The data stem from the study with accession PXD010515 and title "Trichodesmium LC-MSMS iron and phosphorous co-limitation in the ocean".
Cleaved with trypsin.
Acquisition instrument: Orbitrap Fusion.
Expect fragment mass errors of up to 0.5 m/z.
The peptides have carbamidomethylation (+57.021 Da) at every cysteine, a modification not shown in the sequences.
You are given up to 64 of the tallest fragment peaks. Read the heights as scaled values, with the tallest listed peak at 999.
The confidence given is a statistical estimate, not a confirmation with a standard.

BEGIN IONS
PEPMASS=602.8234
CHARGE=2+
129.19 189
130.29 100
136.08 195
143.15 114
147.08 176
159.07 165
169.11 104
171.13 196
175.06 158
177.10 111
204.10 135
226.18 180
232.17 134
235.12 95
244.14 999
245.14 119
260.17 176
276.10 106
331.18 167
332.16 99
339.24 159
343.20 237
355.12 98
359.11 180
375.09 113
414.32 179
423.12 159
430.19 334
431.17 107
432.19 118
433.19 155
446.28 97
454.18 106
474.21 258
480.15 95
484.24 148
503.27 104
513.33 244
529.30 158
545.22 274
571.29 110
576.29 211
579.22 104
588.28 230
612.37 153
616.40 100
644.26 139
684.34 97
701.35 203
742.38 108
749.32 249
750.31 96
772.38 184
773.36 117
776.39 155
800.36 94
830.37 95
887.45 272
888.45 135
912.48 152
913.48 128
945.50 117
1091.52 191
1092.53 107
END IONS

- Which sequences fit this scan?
  LGFDCVVAVPK - 99%

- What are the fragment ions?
  147.08: y1, 244.14: y2, 343.20: y3, 414.32: y4, 513.33: y5, 612.37: y6, 772.38: y7, 887.45: y8, 1091.52: y10, 171.13: b2, 433.19: b4, 226.18: y2-H2O, 143.15: a2, 888.45: y8 iso1, 1092.53: y10 iso1